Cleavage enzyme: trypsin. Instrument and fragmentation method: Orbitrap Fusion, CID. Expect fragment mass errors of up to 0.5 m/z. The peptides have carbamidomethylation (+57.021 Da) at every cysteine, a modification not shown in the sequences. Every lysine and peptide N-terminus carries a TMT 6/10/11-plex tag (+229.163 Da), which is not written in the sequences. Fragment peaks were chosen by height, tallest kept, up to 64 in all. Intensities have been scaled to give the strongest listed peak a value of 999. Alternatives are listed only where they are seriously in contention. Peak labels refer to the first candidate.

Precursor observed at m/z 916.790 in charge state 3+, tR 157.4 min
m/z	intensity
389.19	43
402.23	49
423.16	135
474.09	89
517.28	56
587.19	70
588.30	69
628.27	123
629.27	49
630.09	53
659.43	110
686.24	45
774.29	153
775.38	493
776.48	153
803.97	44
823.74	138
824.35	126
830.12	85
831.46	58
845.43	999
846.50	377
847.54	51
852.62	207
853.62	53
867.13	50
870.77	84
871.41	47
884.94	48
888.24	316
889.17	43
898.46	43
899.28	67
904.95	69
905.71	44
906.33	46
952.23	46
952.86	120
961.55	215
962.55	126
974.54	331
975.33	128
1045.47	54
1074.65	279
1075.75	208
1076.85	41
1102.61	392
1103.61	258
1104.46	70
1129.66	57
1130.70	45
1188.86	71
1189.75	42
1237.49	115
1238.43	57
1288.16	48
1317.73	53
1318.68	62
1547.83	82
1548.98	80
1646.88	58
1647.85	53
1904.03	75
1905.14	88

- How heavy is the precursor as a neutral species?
  The value is 2747.348 Da, the product of (m/z − 1.00728) and 3.

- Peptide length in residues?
  Its length is 22 residues.

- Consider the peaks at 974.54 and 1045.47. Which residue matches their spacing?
  The distance between the peaks is 70.93, which fits the residue mass of alanine (A), 71.04.

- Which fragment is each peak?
  389.19 y3
517.28 y4
845.43 y7
423.16 y7++
974.54 y8
1045.47 y9
1102.61 y10
402.23 b2
628.27 b4
775.38 b5
961.55 b6
1074.65 b7
1317.73 b9
1547.83 b11
774.29 b11++
1646.88 b12
823.74 b12++
852.62 b13++
888.24 b14++
1904.03 b15
952.86 b15++
1237.49 b20++
629.27 b4 M+1
776.48 b5 M+1
846.50 y7 M+1
962.55 b6 M+1
1075.75 b7 M+1
1103.61 y10 M+1
1548.98 b11 M+1
1647.85 b12 M+1
1905.14 b15 M+1

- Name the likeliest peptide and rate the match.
  GDLLFWINEDDVGAEPCAQLTR
Estimated confidence: very strong